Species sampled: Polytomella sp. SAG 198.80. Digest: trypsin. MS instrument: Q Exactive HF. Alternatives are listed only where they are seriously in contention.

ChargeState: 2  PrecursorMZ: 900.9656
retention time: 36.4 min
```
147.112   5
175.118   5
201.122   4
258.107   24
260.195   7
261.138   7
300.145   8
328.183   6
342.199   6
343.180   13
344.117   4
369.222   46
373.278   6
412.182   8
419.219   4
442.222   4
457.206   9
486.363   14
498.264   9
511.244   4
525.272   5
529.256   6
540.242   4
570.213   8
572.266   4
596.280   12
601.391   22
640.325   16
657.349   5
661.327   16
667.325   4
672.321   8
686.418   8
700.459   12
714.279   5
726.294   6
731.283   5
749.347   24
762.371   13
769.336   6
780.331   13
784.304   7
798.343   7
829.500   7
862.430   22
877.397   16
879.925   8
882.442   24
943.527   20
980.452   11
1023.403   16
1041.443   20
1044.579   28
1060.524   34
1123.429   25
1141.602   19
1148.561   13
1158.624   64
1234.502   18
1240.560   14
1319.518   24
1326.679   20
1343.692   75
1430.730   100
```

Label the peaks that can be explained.
| m/z | ion |
|---|---|
| 147.112 | y1 +K |
| 260.195 | y2 +L |
| 373.278 | y3 +L |
| 486.363 | y4 +L |
| 601.391 | y5 +D |
| 700.459 | y6 +V |
| 829.500 | y7 +E |
| 943.527 | y8 +N |
| 1044.579 | y9 +T |
| 1158.624 | y10 +N |
| 1343.692 | y12 +GQ |
| 1430.730 | y13 +S |
| 258.107 | b3 +AGE |
| 1141.602 | y10-NH3 |
| 1326.679 | y12-NH3 |
| 201.122 | internal-LS |
| 328.183 | internal-VDL |
| 342.199 | internal-DLL |

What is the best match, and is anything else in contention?
AGELSGQNTNEVDLLLK
Match confidence: 99%